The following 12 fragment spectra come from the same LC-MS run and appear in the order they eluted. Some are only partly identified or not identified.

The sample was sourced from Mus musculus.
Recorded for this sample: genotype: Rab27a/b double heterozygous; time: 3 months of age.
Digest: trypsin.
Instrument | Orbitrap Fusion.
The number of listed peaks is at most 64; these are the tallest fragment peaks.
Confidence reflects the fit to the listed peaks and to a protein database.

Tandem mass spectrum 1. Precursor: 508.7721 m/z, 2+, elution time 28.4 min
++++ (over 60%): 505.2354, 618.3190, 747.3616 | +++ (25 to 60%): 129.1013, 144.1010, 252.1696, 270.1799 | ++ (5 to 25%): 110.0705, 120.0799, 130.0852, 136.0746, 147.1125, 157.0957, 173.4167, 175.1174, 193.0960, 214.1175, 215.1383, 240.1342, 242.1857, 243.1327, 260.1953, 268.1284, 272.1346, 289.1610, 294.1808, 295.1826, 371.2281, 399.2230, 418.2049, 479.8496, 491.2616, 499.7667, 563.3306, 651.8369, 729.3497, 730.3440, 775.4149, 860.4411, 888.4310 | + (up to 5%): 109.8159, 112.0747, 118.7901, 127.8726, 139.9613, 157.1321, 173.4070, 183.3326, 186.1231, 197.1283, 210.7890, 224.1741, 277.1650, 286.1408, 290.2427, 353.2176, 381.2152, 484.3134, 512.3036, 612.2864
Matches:
1. [+27.9949]-KLELSENR (prob. 70%)
2. K[+27.9949]LELSENR (prob. 20%)
The doubt is over which residue is modified.
Matched peaks, assuming the first:
| m/z | ion |
|---|---|
| 175.1174 | y1+ |
| 289.1610 | y2+ |
| 418.2049 | y3+ |
| 505.2354 | y4+ |
| 618.3190 | y5+ |
| 747.3616 | y6+ |
| 860.4411 | y7+ |
| 157.0957 | b1+ |
| 270.1799 | b2+ |
| 399.2230 | b3+ |
| 512.3036 | b4+ |
| 272.1346 | y2-NH3+ |
| 729.3497 | y6-H2O+ |
| 252.1696 | b2-H2O+ |
| 381.2152 | b3-H2O+ |
| 129.1013 | a1+ |
| 242.1857 | a2+ |
| 371.2281 | a3+ |
| 484.3134 | a4+ |
| 499.7667 | prec-H2O++ |
| 215.1383 | LE-CO internal |
| 243.1327 | LE internal |

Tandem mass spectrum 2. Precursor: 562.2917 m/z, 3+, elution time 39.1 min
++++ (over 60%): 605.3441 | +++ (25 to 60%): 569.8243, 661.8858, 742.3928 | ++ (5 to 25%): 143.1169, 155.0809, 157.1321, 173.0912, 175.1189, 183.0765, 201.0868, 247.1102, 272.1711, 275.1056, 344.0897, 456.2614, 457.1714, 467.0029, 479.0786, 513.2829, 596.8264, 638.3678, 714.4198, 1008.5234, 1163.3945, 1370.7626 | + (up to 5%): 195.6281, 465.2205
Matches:
1. EAC[+58.0055]IALNQQLNRPR isolated at M+1 (prob. 90%)
Matched peaks:
| m/z | ion |
|---|---|
| 175.1189 | y1+ |
| 272.1711 | y2+ |
| 456.2614 | y7++ |
| 513.2829 | y8++ |
| 569.8243 | y9++ |
| 605.3441 | y10++ |
| 661.8858 | y11++ |
| 742.3928 | y12++ |
| 201.0868 | b2+ |
| 638.3678 | y5-NH3+ |
| 1008.5234 | y8-NH3+ |
| 596.8264 | y10-NH3++ |
| 183.0765 | b2-H2O+ |
| 344.0897 | b3-H2O+ |
| 457.1714 | b4-H2O+ |
| 173.0912 | a2+ |
| 247.1102 | C[+58.0055]I-CO internal |
| 275.1056 | C[+58.0055]I internal |

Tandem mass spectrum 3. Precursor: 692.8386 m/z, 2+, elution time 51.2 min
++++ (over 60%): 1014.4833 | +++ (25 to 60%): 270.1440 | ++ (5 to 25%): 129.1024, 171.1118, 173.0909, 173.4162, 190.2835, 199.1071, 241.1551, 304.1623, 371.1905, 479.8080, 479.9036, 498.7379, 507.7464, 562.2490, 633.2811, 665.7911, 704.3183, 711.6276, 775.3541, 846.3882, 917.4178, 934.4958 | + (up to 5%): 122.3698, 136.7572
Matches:
1. [+27.9949]-AVATPAAAAAEEER (prob. 90%)
Bond coverage: 10 of 13
Order not fixed by the main ion series: A1-V2, E13-R14
Matched peaks:
| m/z | ion |
|---|---|
| 304.1623 | y2+ |
| 562.2490 | y4+ |
| 633.2811 | y5+ |
| 704.3183 | y6+ |
| 775.3541 | y7+ |
| 846.3882 | y8+ |
| 917.4178 | y9+ |
| 1014.4833 | y10+ |
| 507.7464 | y10++ |
| 199.1071 | b2+ |
| 270.1440 | b3+ |
| 371.1905 | b4+ |
| 498.7379 | y10-H2O++ |
| 171.1118 | a2+ |
| 173.0909 | AT internal |

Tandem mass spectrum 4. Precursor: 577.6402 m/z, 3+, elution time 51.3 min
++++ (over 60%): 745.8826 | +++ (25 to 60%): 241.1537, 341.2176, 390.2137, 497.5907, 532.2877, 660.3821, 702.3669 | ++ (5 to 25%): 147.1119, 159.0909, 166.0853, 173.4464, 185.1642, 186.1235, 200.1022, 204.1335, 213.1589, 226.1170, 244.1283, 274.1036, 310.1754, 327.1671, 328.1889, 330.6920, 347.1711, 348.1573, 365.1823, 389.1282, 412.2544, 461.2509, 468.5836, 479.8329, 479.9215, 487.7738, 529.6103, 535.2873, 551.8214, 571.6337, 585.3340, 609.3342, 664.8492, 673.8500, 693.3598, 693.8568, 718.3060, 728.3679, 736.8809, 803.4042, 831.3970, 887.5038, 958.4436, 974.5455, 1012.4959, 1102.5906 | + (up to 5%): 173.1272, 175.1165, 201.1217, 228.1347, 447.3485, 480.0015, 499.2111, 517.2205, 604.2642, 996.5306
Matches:
1. [+27.9949]-VLSGEDKSNIKAAWGK (prob. 75%)
Matched peaks:
| m/z | ion |
|---|---|
| 147.1119 | y1+ |
| 204.1335 | y2+ |
| 390.2137 | y3+ |
| 461.2509 | y4+ |
| 532.2877 | y5+ |
| 660.3821 | y6+ |
| 330.6920 | y6++ |
| 887.5038 | y8+ |
| 974.5455 | y9+ |
| 487.7738 | y9++ |
| 551.8214 | y10++ |
| 609.3342 | y11++ |
| 673.8500 | y12++ |
| 702.3669 | y13++ |
| 468.5836 | y13+++ |
| 745.8826 | y14++ |
| 497.5907 | y14+++ |
| 535.2873 | y15+++ |
| 241.1537 | b2+ |
| 328.1889 | b3+ |
| 958.4436 | b9+ |
| 186.1235 | y2-H2O+ |
| 664.8492 | y12-H2O++ |
| 693.3598 | y13-H2O++ |
| 693.8568 | y13-NH3++ |
| 736.8809 | y14-H2O++ |
| 310.1754 | b3-H2O+ |
| 213.1589 | a2+ |
| 571.6337 | prec-H2O+++ |
| 173.1272 | LS-CO internal |
| 201.1217 | LS internal |
| 228.1347 | NI internal |
| 244.1283 | DK internal |
| 274.1036 | SGE internal |
| 389.1282 | SGED internal |
| 159.0909 | immonium W |

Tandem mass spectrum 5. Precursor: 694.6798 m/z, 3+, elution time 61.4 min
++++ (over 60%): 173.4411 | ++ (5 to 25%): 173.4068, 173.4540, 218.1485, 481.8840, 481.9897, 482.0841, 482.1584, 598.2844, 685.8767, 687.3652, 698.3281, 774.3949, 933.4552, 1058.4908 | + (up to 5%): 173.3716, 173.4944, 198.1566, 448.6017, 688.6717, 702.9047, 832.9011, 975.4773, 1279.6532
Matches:
1. [+27.9949]-RDPFQESGLHLSPTAAEAK (prob. 20%)
2. RDPFQES[+27.9949]GLHLSPTAAEAK (prob. 10%)
The doubt is over which residue is modified.
Matched peaks, assuming the first:
| m/z | ion |
|---|---|
| 218.1485 | y2+ |
| 687.3652 | y7+ |
| 774.3949 | y8+ |
| 1058.4908 | b9+ |
| 698.3281 | b12++ |
| 832.9011 | b15++ |
| 688.6717 | prec-H2O+++ |

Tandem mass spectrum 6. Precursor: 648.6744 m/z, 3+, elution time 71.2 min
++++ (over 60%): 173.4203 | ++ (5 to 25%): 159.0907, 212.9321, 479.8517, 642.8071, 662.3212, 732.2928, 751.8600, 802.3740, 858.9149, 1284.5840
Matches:
1. KVITAFN[+0.9840]DDLNHLDSLK (prob. 40%)
2. KVITAFNDDLN[+0.9840]HLDSLK (prob. 35%)
The doubt is over which residue is modified.
Matched peaks, assuming the first:
| m/z | ion |
|---|---|
| 1284.5840 | y11+ |
| 642.8071 | y11++ |
| 751.8600 | y13++ |
| 802.3740 | y14++ |
| 858.9149 | y15++ |

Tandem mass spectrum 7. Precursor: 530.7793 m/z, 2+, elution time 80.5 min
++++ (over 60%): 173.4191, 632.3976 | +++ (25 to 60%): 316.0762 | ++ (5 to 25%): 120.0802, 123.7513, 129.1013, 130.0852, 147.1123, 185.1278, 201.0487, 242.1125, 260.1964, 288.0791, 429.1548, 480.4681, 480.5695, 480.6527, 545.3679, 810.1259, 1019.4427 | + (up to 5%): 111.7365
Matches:
1. [+27.9949]-GDDLSTAILK (prob. 85%)
Bond coverage: 6 of 9
Order not fixed by the main ion series: G1-D2, T6-I8
Matched peaks:
| m/z | ion |
|---|---|
| 147.1123 | y1+ |
| 260.1964 | y2+ |
| 545.3679 | y5+ |
| 632.3976 | y6+ |
| 201.0487 | b2+ |
| 316.0762 | b3+ |
| 429.1548 | b4+ |
| 129.1013 | y1-H2O+ |
| 130.0852 | y1-NH3+ |
| 288.0791 | a3+ |
| 185.1278 | AI internal |

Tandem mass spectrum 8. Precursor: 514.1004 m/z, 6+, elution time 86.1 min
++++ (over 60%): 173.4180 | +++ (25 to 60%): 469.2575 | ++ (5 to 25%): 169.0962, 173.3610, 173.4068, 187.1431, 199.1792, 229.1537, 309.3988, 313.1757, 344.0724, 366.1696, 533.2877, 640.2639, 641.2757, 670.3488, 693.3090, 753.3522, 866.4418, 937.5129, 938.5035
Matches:
1. [+27.9949]-LLSHC[+58.0055]LLVTLASHHPADFTPAVHASLDK (prob. 30%)
2. LLS[+27.9949]HC[+58.0055]LLVTLASHHPADFTPAVHASLDK (prob. 5%)
The doubt is over which residue is modified.
Matched peaks, assuming the first:
| m/z | ion |
|---|---|
| 533.2877 | y5+ |
| 670.3488 | y6+ |
| 937.5129 | y9+ |
| 469.2575 | y9++ |
| 313.1757 | y9+++ |
| 640.2639 | b5+ |
| 753.3522 | b6+ |
| 866.4418 | b7+ |

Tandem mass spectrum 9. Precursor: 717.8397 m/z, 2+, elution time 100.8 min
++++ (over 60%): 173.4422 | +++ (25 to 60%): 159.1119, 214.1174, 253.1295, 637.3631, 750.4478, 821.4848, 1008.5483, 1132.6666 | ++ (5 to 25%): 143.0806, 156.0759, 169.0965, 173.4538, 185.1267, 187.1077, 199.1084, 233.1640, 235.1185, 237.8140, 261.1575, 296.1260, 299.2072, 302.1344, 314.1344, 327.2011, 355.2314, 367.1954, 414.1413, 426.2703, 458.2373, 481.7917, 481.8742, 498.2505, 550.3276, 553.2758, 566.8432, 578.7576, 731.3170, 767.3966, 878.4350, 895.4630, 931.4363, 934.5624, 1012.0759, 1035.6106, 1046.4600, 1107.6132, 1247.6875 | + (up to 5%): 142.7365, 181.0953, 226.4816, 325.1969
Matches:
1. FIQDSIFGLC[+58.0055]PH (prob. 90%)
Matched peaks:
| m/z | ion |
|---|---|
| 156.0759 | y1+ |
| 253.1295 | y2+ |
| 414.1413 | y3+ |
| 731.3170 | y6+ |
| 931.4363 | y8+ |
| 1046.4600 | y9+ |
| 261.1575 | b2+ |
| 235.1185 | y2-H2O+ |
| 578.7576 | y10-H2O++ |
| 233.1640 | a2+ |

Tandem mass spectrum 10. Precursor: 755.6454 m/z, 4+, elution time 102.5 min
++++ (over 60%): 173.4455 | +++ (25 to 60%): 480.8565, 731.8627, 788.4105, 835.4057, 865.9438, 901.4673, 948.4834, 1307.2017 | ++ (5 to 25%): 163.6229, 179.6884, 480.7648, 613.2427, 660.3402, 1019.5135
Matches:
1. KVADALANAAGHLDDLPGALSALS[+27.9949]DLHAHK (prob. 35%)
Matched peaks:
| m/z | ion |
|---|---|
| 835.4057 | y7+ |
| 948.4834 | y8+ |
| 1019.5135 | y9+ |
| 731.8627 | b15++ |
| 788.4105 | b16++ |

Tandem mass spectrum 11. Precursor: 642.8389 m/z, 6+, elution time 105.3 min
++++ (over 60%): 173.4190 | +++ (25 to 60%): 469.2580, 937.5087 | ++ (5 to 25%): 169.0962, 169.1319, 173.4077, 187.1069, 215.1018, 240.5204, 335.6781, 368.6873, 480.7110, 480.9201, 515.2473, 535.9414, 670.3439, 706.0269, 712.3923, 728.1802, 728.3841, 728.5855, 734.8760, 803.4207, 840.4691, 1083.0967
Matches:
1. VDPVNFKLLSHC[+58.0055]LLVTLASHHPADFTPAVHASLDK isolated at M+1 (prob. 60%)
Matched peaks:
| m/z | ion |
|---|---|
| 670.3439 | y6+ |
| 335.6781 | y6++ |
| 840.4691 | y8+ |
| 937.5087 | y9+ |
| 469.2580 | y9++ |
| 734.8760 | y14++ |
| 535.9414 | y15+++ |
| 215.1018 | b2+ |
| 187.1069 | a2+ |
| 169.0962 | PA internal |

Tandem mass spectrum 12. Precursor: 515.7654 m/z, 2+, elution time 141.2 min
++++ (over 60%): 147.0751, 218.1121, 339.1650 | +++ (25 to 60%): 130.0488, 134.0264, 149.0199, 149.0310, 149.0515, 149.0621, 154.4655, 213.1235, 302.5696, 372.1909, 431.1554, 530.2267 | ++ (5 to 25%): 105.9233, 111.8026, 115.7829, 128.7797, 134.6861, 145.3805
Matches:
1. [+27.9949]-LAC[+58.0055]GVIGIAQ (prob. 40%)
Matched peaks:
| m/z | ion |
|---|---|
| 147.0751 | y1+ |
| 218.1121 | y2+ |
| 213.1235 | b2+ |
| 431.1554 | b4+ |
| 530.2267 | b5+ |
| 130.0488 | y1-NH3+ |